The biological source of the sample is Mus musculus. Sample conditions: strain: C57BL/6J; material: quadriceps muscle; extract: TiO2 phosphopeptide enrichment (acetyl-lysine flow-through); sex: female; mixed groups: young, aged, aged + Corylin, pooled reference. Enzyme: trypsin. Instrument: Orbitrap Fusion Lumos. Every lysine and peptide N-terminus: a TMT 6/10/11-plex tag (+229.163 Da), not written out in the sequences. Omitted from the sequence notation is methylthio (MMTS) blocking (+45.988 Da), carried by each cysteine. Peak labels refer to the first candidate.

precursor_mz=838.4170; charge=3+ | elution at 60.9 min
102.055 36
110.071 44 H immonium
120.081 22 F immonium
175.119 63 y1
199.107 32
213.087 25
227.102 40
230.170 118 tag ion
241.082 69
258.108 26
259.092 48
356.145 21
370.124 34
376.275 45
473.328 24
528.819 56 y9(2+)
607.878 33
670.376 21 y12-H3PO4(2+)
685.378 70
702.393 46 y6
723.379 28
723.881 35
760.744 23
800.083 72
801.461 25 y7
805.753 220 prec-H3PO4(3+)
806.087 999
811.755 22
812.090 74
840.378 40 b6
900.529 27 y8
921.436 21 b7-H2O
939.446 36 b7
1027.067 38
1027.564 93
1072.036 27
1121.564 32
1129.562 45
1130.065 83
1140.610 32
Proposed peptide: SSCTVSVHVS[+79.9663]DRVVPPSFVR
Confidence in the match: 0.90
Alternative assignments: -
Modifications: phosphorylation on S10
Mass error: +4.8 ppm
Explained intensity: 26%
Cleavages seen: 7 of 19
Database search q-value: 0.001
From protein: Titin (Ttn, A2ASS6)
Protein positions: 7614-7633
Species: Mus musculus
Observed mass: 2512.229 Da